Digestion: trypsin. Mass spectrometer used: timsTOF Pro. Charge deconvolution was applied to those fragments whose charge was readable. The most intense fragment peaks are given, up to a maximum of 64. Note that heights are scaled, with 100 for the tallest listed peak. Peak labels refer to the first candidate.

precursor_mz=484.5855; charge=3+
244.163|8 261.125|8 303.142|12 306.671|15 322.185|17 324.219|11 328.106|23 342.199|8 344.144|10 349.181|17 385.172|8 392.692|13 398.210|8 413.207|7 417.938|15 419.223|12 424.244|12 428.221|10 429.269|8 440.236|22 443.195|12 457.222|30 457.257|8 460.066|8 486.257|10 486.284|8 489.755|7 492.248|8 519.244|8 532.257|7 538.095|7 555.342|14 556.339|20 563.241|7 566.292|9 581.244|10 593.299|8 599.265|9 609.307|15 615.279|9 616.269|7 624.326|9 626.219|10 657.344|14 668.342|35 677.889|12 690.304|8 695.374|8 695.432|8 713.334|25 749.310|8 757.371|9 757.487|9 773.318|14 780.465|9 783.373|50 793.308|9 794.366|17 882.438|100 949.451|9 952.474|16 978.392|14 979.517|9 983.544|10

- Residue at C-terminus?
  Arginine (R).

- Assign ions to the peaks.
  y3: 440.236
y5: 668.342
y6: 783.373
y7: 882.438
b3: 344.144
b4: 457.222
y8-NH3^2: 489.755
b10-H2O^2: 566.292
int DLL: 342.199

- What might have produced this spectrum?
  LDDLLVDLDHQR
Probability correct: 99%
Other candidates: -